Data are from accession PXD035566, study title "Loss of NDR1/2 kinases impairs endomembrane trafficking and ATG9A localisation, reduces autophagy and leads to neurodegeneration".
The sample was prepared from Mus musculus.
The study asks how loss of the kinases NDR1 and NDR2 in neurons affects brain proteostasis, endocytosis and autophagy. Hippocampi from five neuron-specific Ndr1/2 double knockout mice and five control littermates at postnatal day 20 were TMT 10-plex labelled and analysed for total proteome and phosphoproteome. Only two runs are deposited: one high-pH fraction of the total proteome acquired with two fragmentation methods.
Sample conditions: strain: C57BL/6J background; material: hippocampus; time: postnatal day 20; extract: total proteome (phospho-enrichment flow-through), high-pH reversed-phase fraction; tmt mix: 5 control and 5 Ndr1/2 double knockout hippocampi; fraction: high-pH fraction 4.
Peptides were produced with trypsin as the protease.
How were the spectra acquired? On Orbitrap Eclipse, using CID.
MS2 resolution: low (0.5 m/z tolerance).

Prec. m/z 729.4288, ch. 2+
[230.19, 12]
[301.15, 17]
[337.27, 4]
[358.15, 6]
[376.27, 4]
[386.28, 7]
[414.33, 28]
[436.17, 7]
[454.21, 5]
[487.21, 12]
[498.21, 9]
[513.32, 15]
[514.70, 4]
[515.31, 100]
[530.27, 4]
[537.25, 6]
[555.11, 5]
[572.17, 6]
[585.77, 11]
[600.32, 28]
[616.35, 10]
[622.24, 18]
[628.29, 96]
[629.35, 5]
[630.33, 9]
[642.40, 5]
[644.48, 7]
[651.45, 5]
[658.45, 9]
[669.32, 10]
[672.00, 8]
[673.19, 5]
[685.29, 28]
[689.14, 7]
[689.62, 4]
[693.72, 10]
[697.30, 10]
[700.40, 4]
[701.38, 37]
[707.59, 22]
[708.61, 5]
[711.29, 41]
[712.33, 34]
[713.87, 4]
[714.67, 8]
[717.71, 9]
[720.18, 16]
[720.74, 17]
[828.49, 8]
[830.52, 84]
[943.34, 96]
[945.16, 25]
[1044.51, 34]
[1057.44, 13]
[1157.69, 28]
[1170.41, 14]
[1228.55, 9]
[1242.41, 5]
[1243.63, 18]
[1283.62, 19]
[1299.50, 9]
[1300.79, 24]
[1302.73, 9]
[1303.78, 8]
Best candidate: (tmt)-AIVDTVDNLLR
ID confidence: 99%
Mods: a TMT 6/10/11-plex tag on the N-terminus | Precursor error: -1.5 ppm | Intensity explained: 58% | Backbone bonds with an ion: 9 of 10 | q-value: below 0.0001 | Source protein: Adhesion G protein-coupled receptor L2 (Adgrl2, Q8JZZ7) | Protein positions: 612-622 | Residues whose order the peaks leave open: T5-V6
Assignments:
515.31 → y4
943.34 → b7
628.29 → b4
830.52 → y7
711.29 → b5-H2O
1044.51 → y9
1157.69 → y10
600.32 → a4
414.33 → b2
1283.62 → b10
301.15 → b1
720.18 → p-H2O^2
513.32 → b3
1170.41 → b9
1057.44 → b8
498.21 → y4-NH3
630.33 → y5
828.49 → b6
386.28 → a2
629.35 → b4 iso1